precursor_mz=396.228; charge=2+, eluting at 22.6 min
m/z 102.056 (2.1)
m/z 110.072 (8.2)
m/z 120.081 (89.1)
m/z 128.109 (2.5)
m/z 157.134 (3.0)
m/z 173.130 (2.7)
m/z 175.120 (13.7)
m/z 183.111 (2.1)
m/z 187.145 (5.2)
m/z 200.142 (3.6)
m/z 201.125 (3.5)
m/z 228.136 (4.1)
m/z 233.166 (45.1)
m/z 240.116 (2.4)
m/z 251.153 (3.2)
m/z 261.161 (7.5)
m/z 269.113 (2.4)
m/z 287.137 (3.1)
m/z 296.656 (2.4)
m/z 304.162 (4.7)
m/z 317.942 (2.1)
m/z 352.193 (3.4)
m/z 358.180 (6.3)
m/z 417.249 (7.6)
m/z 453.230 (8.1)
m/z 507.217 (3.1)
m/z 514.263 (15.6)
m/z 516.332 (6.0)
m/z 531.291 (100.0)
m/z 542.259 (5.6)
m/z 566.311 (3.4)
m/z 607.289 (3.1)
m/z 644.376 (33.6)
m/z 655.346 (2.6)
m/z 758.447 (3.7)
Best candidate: FIGIGER, low, 55% / FLDAIGR, very low, 30%
Peak annotations (best match):
m/z 102.06: immonium E
m/z 120.08: immonium F
m/z 175.12: y1
m/z 228.14: internal GIG
m/z 233.17: a2
m/z 261.16: b2
m/z 287.14: y2-NH3
m/z 304.16: y2
m/z 514.26: y5-NH3
m/z 531.29: y5
m/z 644.38: y6

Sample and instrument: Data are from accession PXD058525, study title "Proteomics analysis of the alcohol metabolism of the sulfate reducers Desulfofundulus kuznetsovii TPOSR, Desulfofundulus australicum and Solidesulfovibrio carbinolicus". The sample: material: cells; genotype: wild type; treatment: electron donor: methanol; dose: 20 mM; medium: sulfate basal medium with cobalt and vitamin B12; time: mid-exponential phase. Enzyme: trypsin. Recorded with HCD fragmentation (instrument: Orbitrap Exploris 480).